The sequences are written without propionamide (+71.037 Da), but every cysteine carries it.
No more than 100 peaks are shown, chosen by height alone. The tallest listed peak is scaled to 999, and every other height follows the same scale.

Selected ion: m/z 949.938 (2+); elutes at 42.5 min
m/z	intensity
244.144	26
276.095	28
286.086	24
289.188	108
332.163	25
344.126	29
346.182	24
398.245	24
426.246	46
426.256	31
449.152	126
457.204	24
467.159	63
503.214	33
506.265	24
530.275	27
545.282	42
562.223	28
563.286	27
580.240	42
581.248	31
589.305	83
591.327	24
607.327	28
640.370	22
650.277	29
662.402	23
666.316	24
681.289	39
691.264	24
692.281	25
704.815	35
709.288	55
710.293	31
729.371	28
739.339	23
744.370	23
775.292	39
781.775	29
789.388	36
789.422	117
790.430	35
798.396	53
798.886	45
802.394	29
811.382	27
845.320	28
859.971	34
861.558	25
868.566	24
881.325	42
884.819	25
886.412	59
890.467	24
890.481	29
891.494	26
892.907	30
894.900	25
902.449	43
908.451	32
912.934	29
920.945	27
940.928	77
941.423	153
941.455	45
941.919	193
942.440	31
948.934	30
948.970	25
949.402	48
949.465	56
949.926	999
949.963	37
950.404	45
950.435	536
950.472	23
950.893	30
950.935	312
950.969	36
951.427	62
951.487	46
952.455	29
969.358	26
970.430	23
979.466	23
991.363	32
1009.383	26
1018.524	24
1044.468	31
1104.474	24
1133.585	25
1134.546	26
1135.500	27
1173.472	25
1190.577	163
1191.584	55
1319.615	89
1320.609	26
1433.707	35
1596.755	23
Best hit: ECYLEGDQTSLYHAAK
Confidence in the match: very strong
Close rivals: n/a
Mods: only the fixed ones | Formula: C82H123N21O29S | Calculated mass: 1897.8516 Da | Share of listed intensity explained: 64% | Bonds covered: 10 of 15 | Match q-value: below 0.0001 | Protein match: Vacuolar protein sorting-associated protein 33A (VPS33A, Q96AX1) | Protein positions: 162-177 | Residues the ladder does not order: E1-C2, G6-D7, S10-L11, A14-K16
Fragment ions: 276.095 is a2 | 286.086 is b2-H2O | 289.188 is y3 | 426.246 is y4 | 449.152 is b3-H2O | 467.159 is b3 | 562.223 is b4-H2O | 580.240 is b4 | 581.248 is b4 M+1 | 589.305 is y5 | 681.289 is a5 | 691.264 is b5-H2O | 709.288 is b5 | 710.293 is b5 M+1 | 789.388 is y14-H2O 2+ | 789.422 is y7 | 790.430 is y7 M+1 | 798.396 is y14 2+ | 881.325 is b7 | 890.467 is y8 | 940.928 is parent-H2O 2+ | 941.423 is parent-NH3 2+ | 941.919 is parent-NH3 2+ M+1 | 949.926 is parent 2+ | 950.435 is parent 2+ M+1 | 950.935 is parent 2+ M+2 | 991.363 is b8-H2O | 1009.383 is b8 | 1018.524 is y9 | 1190.577 is y11 | 1191.584 is y11 M+1 | 1319.615 is y12 | 1320.609 is y12 M+1

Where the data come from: The sample was taken from Homo sapiens. Peptides were generated by digestion with trypsin. Source instrument: timsTOF Pro.